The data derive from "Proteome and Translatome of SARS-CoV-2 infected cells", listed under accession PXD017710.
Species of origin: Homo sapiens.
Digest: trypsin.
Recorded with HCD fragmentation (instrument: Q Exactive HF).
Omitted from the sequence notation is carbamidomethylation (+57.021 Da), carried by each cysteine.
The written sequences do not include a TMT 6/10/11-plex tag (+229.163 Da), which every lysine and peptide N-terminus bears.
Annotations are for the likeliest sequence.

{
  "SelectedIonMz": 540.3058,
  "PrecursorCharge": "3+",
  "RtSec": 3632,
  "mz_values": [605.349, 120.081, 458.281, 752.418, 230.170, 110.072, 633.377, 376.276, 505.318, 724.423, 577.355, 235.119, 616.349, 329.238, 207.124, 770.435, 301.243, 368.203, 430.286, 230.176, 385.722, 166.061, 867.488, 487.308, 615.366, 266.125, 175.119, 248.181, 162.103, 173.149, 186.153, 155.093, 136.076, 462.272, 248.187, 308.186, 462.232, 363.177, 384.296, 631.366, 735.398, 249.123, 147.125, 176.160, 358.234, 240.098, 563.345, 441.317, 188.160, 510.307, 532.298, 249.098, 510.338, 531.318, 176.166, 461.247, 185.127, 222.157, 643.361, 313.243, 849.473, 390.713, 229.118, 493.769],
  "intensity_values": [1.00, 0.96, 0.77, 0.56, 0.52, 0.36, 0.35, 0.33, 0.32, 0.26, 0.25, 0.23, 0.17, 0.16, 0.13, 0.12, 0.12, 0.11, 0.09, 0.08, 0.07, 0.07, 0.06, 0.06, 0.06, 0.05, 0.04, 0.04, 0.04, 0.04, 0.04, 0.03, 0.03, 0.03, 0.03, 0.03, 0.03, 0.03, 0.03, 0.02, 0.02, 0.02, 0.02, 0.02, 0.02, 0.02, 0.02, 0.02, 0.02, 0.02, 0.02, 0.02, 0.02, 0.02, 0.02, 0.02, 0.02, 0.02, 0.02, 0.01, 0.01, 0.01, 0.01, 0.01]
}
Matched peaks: y1 = 376.276; y2 = 505.318; y3 = 633.377; y4 = 770.435; y4++ = 385.722; y5 = 867.488; b1 = 329.238; b2 = 458.281; b3 = 605.349; b4 = 752.418; b5 = 849.473; b6++ = 493.769; y2-H2O = 487.308; y3-H2O = 615.366; y3-NH3 = 616.349; y3-H2O++ = 308.186; a1 = 301.243; a2 = 430.286; a3 = 577.355; a4 = 724.423; int PH-CO = 207.124; int PH = 235.119; int HQ = 266.125; int PHQ = 363.177; Imm-H = 110.072; Imm-F = 120.081; cleaved tag = 230.170
Top candidate: VEFFPHQEK, 0.99
Chemical formula: C71[13C]8H117N15[15N]2O19
Monoisotopic mass: 1617.8921 Da
Mass error: +2.2 ppm
Explained intensity: 87%
Cleavages seen: 8 of 8
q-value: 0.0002
Protein match: RNA-binding protein 26 (RBM26, Q5T8P6)
Location: 95-103
Taxon: Homo sapiens
Observed mass: 1617.896 Da
Residues the ladder does not order: none